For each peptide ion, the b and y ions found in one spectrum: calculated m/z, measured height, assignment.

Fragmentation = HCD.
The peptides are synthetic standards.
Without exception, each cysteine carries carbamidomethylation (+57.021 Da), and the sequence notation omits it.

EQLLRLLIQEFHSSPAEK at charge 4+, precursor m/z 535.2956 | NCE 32
147.113  30 = y1
258.108  13 = b2
276.155  11 = y2
371.193  8 = b3
378.188  25 = y7 2+
424.879  3 = y11 3+
444.245  24 = y4
451.722  20 = y8 2+
516.243  12 = y9 2+
531.277  12 = y5
552.302  55 = y14 3+
580.273  31 = y10 2+
589.997  71 = y15 3+
618.309  43 = y6
627.691  100 = y16 3+
636.815  72 = y11 2+
670.377  3 = y17 3+
693.357  23 = y12 2+
749.899  2 = y13 2+
753.462  8 = b6
755.368  29 = y7
804.449  3 = b13 2+
866.546  7 = b7
902.437  13 = y8
979.630  8 = b8
1031.479  16 = y9

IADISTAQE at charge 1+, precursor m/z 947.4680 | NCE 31
148.060  2 = y1
185.128  11 = b2
276.119  29 = y2
300.155  100 = b3
347.156  11 = y3
413.239  17 = b4
448.204  8 = y4
500.271  9 = b5
535.236  9 = y5
601.319  8 = b6
648.320  2 = y6
672.356  9 = b7
800.415  4 = b8

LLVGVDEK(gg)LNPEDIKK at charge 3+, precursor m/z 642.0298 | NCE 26
147.113  2 = y1
227.175  29 = b2
275.208  2 = y2
326.244  3 = b3
365.211  2 = y6 2+
383.265  1 = b4
388.292  3 = y3
503.319  1 = y4
599.843  1 = y9 2+
632.361  1 = y5
664.364  2 = y10 2+
721.878  9 = y11 2+
729.414  10 = y6
771.412  6 = y12 2+
799.923  48 = y13 2+
843.457  5 = y7
849.457  100 = y14 2+
905.999  10 = y15 2+
956.541  3 = y8
1198.679  1 = y9

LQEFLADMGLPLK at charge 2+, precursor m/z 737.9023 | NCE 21
147.113  12 = y1
242.150  99 = b2
260.197  2 = y2
357.250  82 = y3
371.193  41 = b3
470.334  11 = y4
479.276  1 = y9 2+
518.261  25 = b4
527.355  15 = y5
617.331  3 = y11 2+
631.345  28 = b5
658.396  13 = y6
681.360  17 = y12 2+
702.382  11 = b6
773.423  34 = y7
817.409  6 = b7
844.460  69 = y8
948.450  7 = b8
957.544  43 = y9
1005.471  11 = b9
1104.612  45 = y10
1118.555  32 = b10
1233.655  100 = y11
1328.692  6 = b12

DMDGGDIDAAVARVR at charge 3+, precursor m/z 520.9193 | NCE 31
175.119  3 = y1
247.075  9 = b2
362.102  3 = b3
371.738  19 = y7 2+
429.251  4 = y8 2+
485.793  16 = y9 2+
543.307  5 = y10 2+
571.817  9 = y11 2+
600.328  53 = y12 2+
657.842  100 = y13 2+

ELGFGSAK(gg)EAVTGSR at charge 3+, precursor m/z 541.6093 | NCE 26
175.119  3 = y1
210.614  7 = y4 2+
243.134  13 = b2
260.148  5 = y5 2+
262.151  3 = y2
300.155  4 = b3
319.172  33 = y3
420.220  100 = y4
447.224  1 = b4
452.730  1 = b8 2+
481.257  14 = y8 2+
516.775  11 = y9 2+
519.289  49 = y5
552.770  3 = b10 2+
560.291  12 = y10 2+
588.802  49 = y11 2+
590.326  35 = y6
602.304  2 = b11 2+
652.828  1 = b12 2+
662.336  20 = y12 2+
690.847  81 = y13 2+
719.368  31 = y7
747.389  4 = y14 2+
904.452  1 = b8
961.506  7 = y8
1032.543  1 = y9
1104.532  2 = b10